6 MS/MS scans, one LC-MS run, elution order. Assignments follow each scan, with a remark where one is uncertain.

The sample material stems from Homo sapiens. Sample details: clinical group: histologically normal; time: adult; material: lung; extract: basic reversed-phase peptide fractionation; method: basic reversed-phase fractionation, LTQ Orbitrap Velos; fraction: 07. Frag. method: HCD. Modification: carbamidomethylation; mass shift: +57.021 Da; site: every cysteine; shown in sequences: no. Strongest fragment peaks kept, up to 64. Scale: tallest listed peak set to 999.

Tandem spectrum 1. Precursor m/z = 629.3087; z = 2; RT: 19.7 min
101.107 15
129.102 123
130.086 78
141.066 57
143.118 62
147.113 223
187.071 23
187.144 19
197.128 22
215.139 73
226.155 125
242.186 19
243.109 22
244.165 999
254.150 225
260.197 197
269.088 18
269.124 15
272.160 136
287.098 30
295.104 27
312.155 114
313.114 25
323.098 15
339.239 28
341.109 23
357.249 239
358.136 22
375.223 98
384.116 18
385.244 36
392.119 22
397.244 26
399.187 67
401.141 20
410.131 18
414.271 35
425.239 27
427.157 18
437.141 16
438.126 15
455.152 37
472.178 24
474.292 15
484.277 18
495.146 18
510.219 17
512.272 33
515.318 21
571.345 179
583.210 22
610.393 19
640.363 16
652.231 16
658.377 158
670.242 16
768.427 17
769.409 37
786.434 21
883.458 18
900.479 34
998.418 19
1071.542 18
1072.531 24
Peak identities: [(101.11, "imm. K"), (129.10, "y1-H2O"), (130.09, "y1-NH3"), (147.11, "y1"), (187.07, "b2"), (242.19, "y2-H2O"), (260.20, "y2"), (287.10, "internal N[+0.9840]GN"), (312.16, "internal PVD"), (341.11, "b4-NH3"), (358.14, "b4"), (375.22, "y3"), (399.19, "internal SPVD"), (401.14, "internal N[+0.9840]GNN"), (425.24, "internal PVDI"), (455.15, "b5-NH3"), (472.18, "b5"), (474.29, "y4"), (571.35, "y5"), (583.21, "b6-NH3"), (640.36, "y6-H2O"), (658.38, "y6"), (670.24, "b7-NH3"), (768.43, "y7-H2O"), (769.41, "y7-NH3"), (786.43, "y7"), (883.46, "y8-NH3"), (900.48, "y8"), (998.42, "b10"), (1071.54, "y10")]
Peptide call: AN[+0.9840]GNNQSPVDIK
Estimated probability: 98%
Alternatives: -

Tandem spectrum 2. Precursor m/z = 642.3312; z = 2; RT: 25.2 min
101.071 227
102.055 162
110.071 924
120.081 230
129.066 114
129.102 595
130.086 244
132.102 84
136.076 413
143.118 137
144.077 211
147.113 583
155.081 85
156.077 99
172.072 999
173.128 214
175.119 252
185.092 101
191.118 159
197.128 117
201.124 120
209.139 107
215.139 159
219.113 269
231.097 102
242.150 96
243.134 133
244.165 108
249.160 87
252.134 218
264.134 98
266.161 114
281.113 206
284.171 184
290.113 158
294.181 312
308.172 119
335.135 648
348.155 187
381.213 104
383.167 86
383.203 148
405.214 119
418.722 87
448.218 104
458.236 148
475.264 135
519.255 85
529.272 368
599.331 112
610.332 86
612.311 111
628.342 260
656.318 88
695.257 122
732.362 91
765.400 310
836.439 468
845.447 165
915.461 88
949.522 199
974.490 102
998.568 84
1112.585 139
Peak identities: [(101.07, "imm. Q"), (110.07, "imm. H"), (129.10, "y1-H2O"), (130.09, "y1-NH3"), (136.08, "imm. Y"), (144.08, "a1"), (147.11, "y1"), (172.07, "b1"), (266.16, "y2-H2O"), (284.17, "y2"), (308.17, "internal AHV"), (335.14, "b2"), (383.17, "internal ASSH"), (383.20, "y7²⁺"), (418.72, "y8²⁺"), (448.22, "b3"), (458.24, "y4"), (475.26, "y9²⁺"), (519.26, "b4"), (529.27, "y5"), (610.33, "y6-H2O"), (628.34, "y6"), (656.32, "b5"), (765.40, "y7"), (836.44, "y8"), (949.52, "y9"), (1112.59, "y10")]
Peptide call: [+43.0058]-QYLAHVASSHK
Estimated probability: 99%
Alternatives: -

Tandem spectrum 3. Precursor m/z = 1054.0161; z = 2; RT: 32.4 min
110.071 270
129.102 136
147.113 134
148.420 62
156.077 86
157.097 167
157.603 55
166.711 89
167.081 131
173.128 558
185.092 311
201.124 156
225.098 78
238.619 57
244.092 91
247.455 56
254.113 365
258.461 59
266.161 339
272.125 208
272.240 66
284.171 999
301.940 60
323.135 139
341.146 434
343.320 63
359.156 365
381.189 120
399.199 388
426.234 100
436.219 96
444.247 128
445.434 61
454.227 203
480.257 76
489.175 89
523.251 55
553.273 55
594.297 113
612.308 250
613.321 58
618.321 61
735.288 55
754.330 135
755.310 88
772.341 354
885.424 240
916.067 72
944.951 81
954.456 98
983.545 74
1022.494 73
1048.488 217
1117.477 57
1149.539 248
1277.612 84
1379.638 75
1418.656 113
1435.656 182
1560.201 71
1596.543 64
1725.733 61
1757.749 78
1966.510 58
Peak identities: [(110.07, "imm. H"), (129.10, "y1-H2O"), (147.11, "y1"), (157.10, "internal PS-CO"), (167.08, "internal PS-H2O"), (173.13, "a2"), (185.09, "internal PS"), (201.12, "b2"), (254.11, "internal PSS-H2O"), (266.16, "y2-H2O"), (272.13, "internal PSS"), (284.17, "y2"), (359.16, "internal PSSS"), (381.19, "y3-H2O"), (399.20, "y3"), (454.23, "b5-H2O"), (480.26, "y4-H2O"), (489.18, "internal CNVN[+0.9840]"), (612.31, "y5"), (755.31, "y6-NH3"), (772.34, "y6"), (885.42, "y7"), (944.95, "y17-H2O²⁺"), (1048.49, "y8"), (1149.54, "y9"), (1435.66, "y12")]
Peptide call: TVPSSSLGTQTYICNVN[+0.9840]HK
Estimated probability: 98%
Alternatives: -

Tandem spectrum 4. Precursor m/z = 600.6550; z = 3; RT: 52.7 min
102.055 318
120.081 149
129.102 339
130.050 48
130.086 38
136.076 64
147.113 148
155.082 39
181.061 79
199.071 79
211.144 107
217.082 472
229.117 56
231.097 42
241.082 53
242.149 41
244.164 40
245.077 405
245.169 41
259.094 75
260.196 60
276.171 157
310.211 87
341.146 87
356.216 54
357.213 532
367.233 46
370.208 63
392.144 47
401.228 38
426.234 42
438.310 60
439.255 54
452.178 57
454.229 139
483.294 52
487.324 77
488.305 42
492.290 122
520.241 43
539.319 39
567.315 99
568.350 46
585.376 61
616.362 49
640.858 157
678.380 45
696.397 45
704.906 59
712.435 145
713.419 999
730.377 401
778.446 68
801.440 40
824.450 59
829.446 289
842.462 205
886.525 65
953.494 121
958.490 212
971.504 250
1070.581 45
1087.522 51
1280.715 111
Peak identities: [(102.06, "imm. E"), (120.08, "imm. F"), (129.10, "y1-H2O"), (130.09, "y1-NH3"), (147.11, "y1"), (211.14, "internal PL"), (217.08, "a2"), (229.12, "internal VE"), (231.10, "internal EE-CO"), (241.08, "internal EE-H2O"), (244.16, "y4²⁺"), (245.08, "b2"), (259.09, "internal EE"), (260.20, "y2"), (276.17, "internal FK"), (310.21, "internal PLV"), (341.15, "internal PQ[+0.9840]N"), (357.21, "y6²⁺"), (392.14, "b3"), (438.31, "internal KPLV"), (439.26, "internal PLVE"), (454.23, "internal PQ[+0.9840]NL"), (487.32, "y4"), (520.24, "b4"), (567.32, "internal PQ[+0.9840]NLI"), (616.36, "y5"), (640.86, "y11²⁺"), (696.40, "y6-NH3"), (704.91, "y12²⁺"), (713.42, "y6"), (730.38, "b6"), (778.45, "y13²⁺"), (824.45, "y7-H2O"), (829.45, "b7"), (842.46, "y7"), (953.49, "y8-H2O"), (958.49, "b8"), (971.50, "y8"), (1070.58, "y9"), (1087.52, "b9"), (1280.72, "y11")]
Peptide call: DEFKPLVEEPQ[+0.9840]NLIK
Estimated probability: 55%
Alternatives: DEFKPLVEEPQN[+0.9840]LIK 45%

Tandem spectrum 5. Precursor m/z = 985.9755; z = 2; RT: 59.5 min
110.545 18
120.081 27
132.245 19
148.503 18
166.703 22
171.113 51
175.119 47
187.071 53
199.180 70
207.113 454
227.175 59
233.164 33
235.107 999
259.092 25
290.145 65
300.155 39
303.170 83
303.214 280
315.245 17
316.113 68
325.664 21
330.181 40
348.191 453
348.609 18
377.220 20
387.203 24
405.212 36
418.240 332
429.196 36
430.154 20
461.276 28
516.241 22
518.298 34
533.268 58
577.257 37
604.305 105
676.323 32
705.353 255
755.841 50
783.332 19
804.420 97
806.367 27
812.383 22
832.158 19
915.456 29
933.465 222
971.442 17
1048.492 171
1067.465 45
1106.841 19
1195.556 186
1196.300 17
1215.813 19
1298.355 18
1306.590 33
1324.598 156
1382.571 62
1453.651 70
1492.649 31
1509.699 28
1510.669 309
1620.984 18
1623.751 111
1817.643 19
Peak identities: [(120.08, "imm. F"), (171.11, "internal LG"), (187.07, "internal GQ[+0.9840]"), (199.18, "internal IL-CO"), (207.11, "a2"), (227.18, "internal IL"), (235.11, "b2"), (259.09, "internal Q[+0.9840]E"), (300.16, "internal LGQ[+0.9840]"), (303.21, "y2"), (316.11, "internal GQ[+0.9840]E"), (330.18, "b3-H2O"), (348.19, "b3"), (418.24, "y3"), (429.20, "internal LGQ[+0.9840]E"), (461.28, "b4"), (516.24, "y4-NH3"), (518.30, "b5"), (533.27, "y4"), (604.31, "y5"), (705.35, "y6"), (755.84, "y13²⁺"), (804.42, "y7"), (812.38, "y14²⁺"), (915.46, "y8-H2O"), (933.47, "y8"), (1048.49, "y9"), (1195.56, "y10"), (1306.59, "y11-H2O"), (1324.60, "y11"), (1453.65, "y12"), (1492.65, "y13-H2O"), (1510.67, "y13"), (1623.75, "y14")]
Peptide call: SFILGQ[+0.9840]EFDEVTADDRK
Estimated probability: 99%
Alternatives: -

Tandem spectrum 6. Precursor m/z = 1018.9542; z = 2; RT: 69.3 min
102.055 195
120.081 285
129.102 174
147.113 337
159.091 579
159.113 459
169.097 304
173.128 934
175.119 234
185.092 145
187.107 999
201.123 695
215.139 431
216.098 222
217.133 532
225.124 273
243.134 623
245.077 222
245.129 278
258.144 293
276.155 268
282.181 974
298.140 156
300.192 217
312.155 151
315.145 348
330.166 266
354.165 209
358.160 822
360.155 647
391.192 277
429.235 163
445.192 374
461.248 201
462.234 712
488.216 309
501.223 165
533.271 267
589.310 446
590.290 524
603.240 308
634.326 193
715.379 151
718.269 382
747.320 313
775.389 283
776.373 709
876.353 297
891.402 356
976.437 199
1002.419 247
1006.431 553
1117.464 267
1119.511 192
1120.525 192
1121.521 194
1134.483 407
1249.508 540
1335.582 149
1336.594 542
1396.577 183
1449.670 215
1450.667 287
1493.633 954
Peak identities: [(102.06, "imm. E"), (120.08, "imm. F"), (129.10, "y1-H2O"), (147.11, "y1"), (159.09, "imm. W"), (159.11, "a2"), (169.10, "b2-H2O"), (173.13, "internal SI-CO"), (187.11, "b2"), (201.12, "internal SI"), (215.14, "internal IE-CO"), (217.13, "internal PF-CO"), (225.12, "internal IE-H2O"), (243.13, "internal IE"), (245.08, "internal ED"), (245.13, "internal PF"), (258.14, "y2-H2O"), (276.16, "y2"), (282.18, "b3-H2O"), (300.19, "b3"), (312.16, "internal SIE-H2O"), (315.15, "internal WGA"), (330.17, "internal SIE"), (358.16, "internal IED"), (360.16, "internal DPF"), (429.24, "b4"), (445.19, "internal SIED"), (462.23, "y3"), (488.22, "internal PFDQ"), (501.22, "internal WGAW"), (533.27, "y4"), (590.29, "y5"), (603.24, "internal PFDQD"), (718.27, "internal PFDQDD"), (747.32, "y12²⁺"), (776.37, "y6"), (891.40, "y7"), (1006.43, "y8"), (1117.46, "y9-NH3"), (1134.48, "y9"), (1249.51, "y10"), (1396.58, "y11"), (1493.63, "y12")]
Peptide call: VSIEDPFDQDDWGAWQ[+0.9840]K
Estimated probability: 99%
Alternatives: -